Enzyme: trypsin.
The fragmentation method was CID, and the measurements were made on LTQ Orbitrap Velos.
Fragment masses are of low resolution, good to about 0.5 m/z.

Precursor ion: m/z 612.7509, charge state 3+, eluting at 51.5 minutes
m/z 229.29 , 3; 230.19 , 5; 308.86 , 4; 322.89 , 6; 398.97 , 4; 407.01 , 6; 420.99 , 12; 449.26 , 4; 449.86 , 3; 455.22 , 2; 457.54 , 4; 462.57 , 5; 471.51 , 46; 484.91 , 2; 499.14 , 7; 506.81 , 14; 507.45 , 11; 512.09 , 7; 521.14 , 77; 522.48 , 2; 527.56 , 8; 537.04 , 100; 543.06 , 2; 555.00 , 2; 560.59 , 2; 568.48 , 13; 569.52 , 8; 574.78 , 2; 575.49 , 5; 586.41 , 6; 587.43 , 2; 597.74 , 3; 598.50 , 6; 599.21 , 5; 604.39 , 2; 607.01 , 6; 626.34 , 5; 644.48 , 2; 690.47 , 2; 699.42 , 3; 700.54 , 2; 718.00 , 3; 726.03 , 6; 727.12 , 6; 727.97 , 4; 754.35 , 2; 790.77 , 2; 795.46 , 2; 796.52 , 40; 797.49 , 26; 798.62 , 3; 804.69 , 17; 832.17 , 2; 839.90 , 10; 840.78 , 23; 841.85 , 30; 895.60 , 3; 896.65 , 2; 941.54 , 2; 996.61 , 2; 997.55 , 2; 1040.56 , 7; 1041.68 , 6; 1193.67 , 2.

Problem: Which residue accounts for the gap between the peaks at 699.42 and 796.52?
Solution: Gap 97.10: proline (P), residue mass 97.05.

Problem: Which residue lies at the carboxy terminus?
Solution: L/I = leucine or isoleucine.

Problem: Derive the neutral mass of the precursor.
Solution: It is 1835.231 Da, since (m/z − 1.00728) × 3 gives that value.

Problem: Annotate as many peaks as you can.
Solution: 229.29 = y(2) +PL, 586.41 = y(3) +K(tmt), 699.42 = y(4) +L, 796.52 = y(5) +P, 398.97 = y(5)++, 895.60 = y(6) +V, 996.61 = y(7) +T, 644.48 = b(2) +(tmt)-GK(tmt), 322.89 = b(2)++, 840.78 = b(4) +PV, 420.99 = b(4)++, 941.54 = b(5) +T, 471.51 = b(5)++, 1040.56 = b(6) +V, 521.14 = b(6)++, 804.69 = b(9)++ +PLK(tmt), 537.04 = b(9)+++, 568.48 = y(3)-H2O, 587.43 = y(3) isotope, 700.54 = y(4) isotope, 797.49 = y(5) isotope

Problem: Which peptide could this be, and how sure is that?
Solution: (tmt)-GK(tmt)PVTVPLK(tmt)PL
Conf.: 99%

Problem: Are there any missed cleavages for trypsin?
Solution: Zero missed sites.

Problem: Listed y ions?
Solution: y2, y3, y4, y5, y6 and y7.